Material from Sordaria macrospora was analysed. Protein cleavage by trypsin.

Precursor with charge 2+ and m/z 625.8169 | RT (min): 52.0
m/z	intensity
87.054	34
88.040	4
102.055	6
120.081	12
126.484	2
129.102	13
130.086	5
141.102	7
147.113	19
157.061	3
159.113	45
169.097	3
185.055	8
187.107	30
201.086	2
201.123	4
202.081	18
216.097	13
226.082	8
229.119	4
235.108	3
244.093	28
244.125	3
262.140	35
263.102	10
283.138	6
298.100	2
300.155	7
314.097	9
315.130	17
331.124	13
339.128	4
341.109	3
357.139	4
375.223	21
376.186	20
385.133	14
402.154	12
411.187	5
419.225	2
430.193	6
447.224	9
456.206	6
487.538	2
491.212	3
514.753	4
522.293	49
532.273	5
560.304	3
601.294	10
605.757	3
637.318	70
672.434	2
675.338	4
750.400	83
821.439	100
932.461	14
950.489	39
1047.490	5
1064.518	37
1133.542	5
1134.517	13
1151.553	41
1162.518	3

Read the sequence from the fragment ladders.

A neutral mass of 1249.619 Da follows from the precursor at m/z 625.8169 with charge 2+.

y series (read from the C-terminus; start 19.018, water plus a proton):
y1 147.113: +128.095 = K
y2 262.140: +115.027 = D
y3 375.223: +113.083 = L/I
y4 522.293: +147.070 = F
y5 637.318: +115.025 = D
y6 750.400: +113.082 = L/I
y7 821.439: +71.039 = A
y8 950.489: +129.050 = E
y9 1064.518: +114.029 = N
y10 1151.553: +87.035 = S
From the final y ion to the full peptide (MH+): 99.07 = V

b-ion ladder, read starting at the N-terminus, from a single proton (1.007):
b2 187.107: +186.100 = possibly S + V (order not shown)
b4 430.193: +243.086 = possibly D + Q, or E + N, or G + W (order not shown)

Record: peptide VSNEAIDFLDK, matched; mass 1249.619 Da, calculated. The mass differences alone cannot distinguish L from I.

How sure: 99%
Matched peaks:
m/z 87.054: Imm-N
m/z 88.040: Imm-D
m/z 102.055: Imm-E
m/z 120.081: Imm-F
m/z 129.102: y1-18
m/z 130.086: y1-17
m/z 147.113: y1
m/z 159.113: a2
m/z 169.097: b2-18
m/z 187.107: b2
m/z 201.086: int EA
m/z 201.123: int ID-28
m/z 202.081: int SN
m/z 216.097: int NE-28
m/z 226.082: int NE-18
m/z 229.119: int ID
m/z 235.108: int DF-28
m/z 244.093: int NE
m/z 262.140: y2
m/z 263.102: int DF
m/z 283.138: b3-18
m/z 300.155: int AID
m/z 315.130: int NEA
m/z 331.124: int SNE
m/z 375.223: y3
m/z 376.186: int IDF
m/z 430.193: b4
m/z 447.224: int AIDF
m/z 491.212: int DFLD
m/z 522.293: y4
m/z 637.318: y5
m/z 750.400: y6
m/z 821.439: y7
m/z 950.489: y8
m/z 1047.490: y9-17
m/z 1064.518: y9
m/z 1133.542: y10-18
m/z 1151.553: y10